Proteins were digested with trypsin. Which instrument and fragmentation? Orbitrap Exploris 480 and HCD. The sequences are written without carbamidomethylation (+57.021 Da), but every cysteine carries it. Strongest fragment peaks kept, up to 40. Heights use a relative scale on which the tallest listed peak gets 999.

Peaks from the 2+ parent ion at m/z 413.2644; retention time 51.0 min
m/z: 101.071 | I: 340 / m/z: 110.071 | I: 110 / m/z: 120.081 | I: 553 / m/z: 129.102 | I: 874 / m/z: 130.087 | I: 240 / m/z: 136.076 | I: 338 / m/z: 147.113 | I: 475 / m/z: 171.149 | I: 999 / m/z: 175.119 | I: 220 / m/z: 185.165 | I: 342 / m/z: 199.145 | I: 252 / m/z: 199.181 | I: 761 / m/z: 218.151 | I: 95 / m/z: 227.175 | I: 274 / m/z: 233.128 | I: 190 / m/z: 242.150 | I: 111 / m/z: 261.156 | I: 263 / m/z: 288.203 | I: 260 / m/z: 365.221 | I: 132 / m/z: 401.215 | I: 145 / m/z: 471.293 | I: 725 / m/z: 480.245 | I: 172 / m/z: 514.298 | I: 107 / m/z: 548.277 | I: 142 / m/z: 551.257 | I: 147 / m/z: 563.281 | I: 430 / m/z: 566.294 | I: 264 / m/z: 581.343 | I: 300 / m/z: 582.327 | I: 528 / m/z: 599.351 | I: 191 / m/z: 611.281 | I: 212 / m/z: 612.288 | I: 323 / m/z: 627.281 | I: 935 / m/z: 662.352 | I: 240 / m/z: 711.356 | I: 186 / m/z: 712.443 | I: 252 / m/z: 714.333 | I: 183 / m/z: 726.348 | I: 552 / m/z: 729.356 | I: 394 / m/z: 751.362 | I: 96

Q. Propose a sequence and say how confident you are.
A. ILQPLNK [near certain]

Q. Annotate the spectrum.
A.
147.113: y1
261.156: y2
471.293: y4
599.351: y5
227.175: b2
129.102: y1-H2O
130.087: y1-NH3
582.327: y5-NH3
199.181: a2
101.071: Imm-Q
Likely interfering peptide: VVM(+15.99)DFAK [z=2] - b2 199.145, y2 218.151, y3 365.221, y4 480.245, y5 627.281, y6 726.348